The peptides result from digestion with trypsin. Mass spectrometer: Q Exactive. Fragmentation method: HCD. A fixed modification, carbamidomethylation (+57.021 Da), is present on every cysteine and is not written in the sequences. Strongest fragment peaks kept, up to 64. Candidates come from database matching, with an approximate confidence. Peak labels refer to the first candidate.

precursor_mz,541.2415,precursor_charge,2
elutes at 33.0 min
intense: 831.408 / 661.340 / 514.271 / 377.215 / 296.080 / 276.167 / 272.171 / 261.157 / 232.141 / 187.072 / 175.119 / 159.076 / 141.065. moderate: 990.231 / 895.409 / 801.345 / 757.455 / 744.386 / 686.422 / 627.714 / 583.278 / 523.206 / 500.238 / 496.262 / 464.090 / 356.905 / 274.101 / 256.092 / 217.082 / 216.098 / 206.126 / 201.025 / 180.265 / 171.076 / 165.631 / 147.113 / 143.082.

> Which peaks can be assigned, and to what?
159.08 → a2
175.12 → y1
187.07 → b2
217.08 → ES internal
256.09 → b3-H2O
274.10 → b3
276.17 → y2
377.22 → y3
496.26 → y4-H2O
514.27 → y4
661.34 → y5
831.41 → y7-CH4SO
895.41 → y7

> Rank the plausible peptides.
GESM(ox)FHTTR 0.99